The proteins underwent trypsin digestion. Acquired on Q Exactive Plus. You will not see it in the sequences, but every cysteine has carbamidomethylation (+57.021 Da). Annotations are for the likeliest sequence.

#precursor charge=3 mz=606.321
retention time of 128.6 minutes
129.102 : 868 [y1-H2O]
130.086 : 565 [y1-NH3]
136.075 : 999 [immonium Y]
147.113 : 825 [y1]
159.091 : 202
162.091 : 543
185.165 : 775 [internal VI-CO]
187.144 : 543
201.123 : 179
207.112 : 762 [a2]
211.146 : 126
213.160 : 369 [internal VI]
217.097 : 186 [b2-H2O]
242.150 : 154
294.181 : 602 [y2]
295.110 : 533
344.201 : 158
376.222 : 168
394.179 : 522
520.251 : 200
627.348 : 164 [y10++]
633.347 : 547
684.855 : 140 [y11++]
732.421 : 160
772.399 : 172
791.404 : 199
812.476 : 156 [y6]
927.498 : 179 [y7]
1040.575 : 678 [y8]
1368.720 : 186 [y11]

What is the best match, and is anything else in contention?
FSTLDNVIDKNYIFK
Estimated probability: 0.99

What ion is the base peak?
The ion immonium Y accounts for m/z 136.075: the immonium ion of tyrosine.

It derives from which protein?
MA3 domain-containing protein, putative (PBANKA_1321000, A0A509APK3), residues 180 to 194.

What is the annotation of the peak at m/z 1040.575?
That's y8 at m/z 1040.575, in other words the last 8 residues (IDKNYIFK), charge 1+.